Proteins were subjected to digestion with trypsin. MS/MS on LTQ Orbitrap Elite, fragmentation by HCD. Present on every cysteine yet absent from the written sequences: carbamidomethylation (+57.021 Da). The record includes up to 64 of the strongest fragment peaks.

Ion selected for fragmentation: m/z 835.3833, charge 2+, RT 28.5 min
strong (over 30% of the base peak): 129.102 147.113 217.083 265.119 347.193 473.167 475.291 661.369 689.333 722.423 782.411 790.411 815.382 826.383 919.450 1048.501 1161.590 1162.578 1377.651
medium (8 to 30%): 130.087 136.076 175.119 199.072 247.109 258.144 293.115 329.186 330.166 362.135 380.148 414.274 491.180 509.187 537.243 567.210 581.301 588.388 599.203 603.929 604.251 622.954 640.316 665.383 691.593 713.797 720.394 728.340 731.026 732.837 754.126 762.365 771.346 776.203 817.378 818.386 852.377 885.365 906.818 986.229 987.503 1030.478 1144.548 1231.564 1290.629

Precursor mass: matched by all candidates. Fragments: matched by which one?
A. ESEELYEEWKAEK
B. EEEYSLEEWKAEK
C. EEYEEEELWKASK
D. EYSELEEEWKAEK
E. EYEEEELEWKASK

D, namely EYSELEEEWKAEK. Compare the matched b and y ions: 7 for A, 6 for B, 1 for C, 15 for D and 4 for E.

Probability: 99%
Matched peaks: y8 (1048.501), a2 (265.119), parent-H2O^2+ (826.383), y11 (1377.651), y7 (919.450), y9 (1161.590), y1-H2O (129.102), y3 (347.193), y1 (147.113), y11^2+ (689.333), y6 (790.411), int(SE) (217.083), y5 (661.369), y4 (475.291), y10 (1290.629), b4-H2O (491.180), b2 (293.115), Imm-Y (136.076), y8-H2O (1030.478), int(SE-H2O) (199.072), b3-H2O (362.135), y9-NH3 (1144.548), y1-NH3 (130.087), b4 (509.187), b3 (380.148), y3-NH3 (330.166), y3-H2O (329.186), y9^2+ (581.301), y2-H2O (258.144)